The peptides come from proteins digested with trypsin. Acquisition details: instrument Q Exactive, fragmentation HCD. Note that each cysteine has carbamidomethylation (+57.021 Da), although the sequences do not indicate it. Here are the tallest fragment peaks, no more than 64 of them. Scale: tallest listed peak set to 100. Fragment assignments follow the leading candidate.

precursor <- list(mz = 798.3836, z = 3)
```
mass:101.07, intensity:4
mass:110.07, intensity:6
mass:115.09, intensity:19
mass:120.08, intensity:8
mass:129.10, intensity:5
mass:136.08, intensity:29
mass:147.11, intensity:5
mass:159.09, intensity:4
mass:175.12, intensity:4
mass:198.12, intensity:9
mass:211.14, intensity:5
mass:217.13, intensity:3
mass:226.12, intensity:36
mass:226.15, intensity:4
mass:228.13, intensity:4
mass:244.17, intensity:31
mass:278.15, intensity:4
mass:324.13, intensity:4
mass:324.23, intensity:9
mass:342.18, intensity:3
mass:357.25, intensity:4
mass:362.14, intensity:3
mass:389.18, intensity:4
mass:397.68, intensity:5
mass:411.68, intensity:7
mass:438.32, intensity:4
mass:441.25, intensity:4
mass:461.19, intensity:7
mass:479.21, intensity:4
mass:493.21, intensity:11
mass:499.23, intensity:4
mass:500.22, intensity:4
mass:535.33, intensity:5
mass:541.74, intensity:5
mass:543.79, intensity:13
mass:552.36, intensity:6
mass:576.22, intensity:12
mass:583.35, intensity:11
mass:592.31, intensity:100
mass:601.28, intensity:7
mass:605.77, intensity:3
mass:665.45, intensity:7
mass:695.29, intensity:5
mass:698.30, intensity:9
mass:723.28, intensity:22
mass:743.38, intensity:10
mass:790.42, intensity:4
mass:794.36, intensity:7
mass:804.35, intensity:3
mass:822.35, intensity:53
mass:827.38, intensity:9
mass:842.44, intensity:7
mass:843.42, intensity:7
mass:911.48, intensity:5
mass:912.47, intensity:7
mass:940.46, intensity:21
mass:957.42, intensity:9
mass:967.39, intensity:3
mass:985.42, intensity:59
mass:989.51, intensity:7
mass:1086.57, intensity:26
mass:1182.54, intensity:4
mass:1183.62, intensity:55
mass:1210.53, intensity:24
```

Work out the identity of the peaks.
* 147.11 = y1
* 244.17 = y2
* 357.25 = y3
* 583.35 = y5
* 743.38 = y6
* 842.44 = y7
* 989.51 = y8
* 1086.57 = y9
* 543.79 = y9^2+
* 1183.62 = y10
* 592.31 = y10^2+
* 324.13 = b3
* 461.19 = b4
* 576.22 = b5
* 723.28 = b6
* 362.14 = b6^2+
* 822.35 = b7
* 411.68 = b7^2+
* 985.42 = b8
* 493.21 = b8^2+
* 541.74 = b9^2+
* 1210.53 = b10
* 605.77 = b10^2+
* 129.10 = y1-H2O
* 226.15 = y2-H2O
* 804.35 = b7-H2O
* 695.29 = a6
* 794.36 = a7
* 957.42 = a8
* 1182.54 = a10
* 198.12 = internal PQ-CO
* 211.14 = internal LP
* 226.12 = internal PQ
* 342.18 = internal PPF
* 389.18 = internal YPQ
* 441.25 = internal PPFV
* 500.22 = internal CPEL
* 601.28 = internal PPFVC
* 101.07 = imm Q
* 110.07 = imm H
* 120.08 = imm F
* 136.08 = imm Y

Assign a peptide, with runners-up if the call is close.
DAHHDFVYPQPPFVCPELPK
ID confidence: 99%

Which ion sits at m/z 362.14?
The ion b6^2+ gives the peak at m/z 362.14; it corresponds to the first 6 residues (DAHHDF), charge 2+.

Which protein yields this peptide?
DNA polymerase alpha subunit B (POLA2, A0A8V0XAW7, Gallus gallus), residues 442 to 461.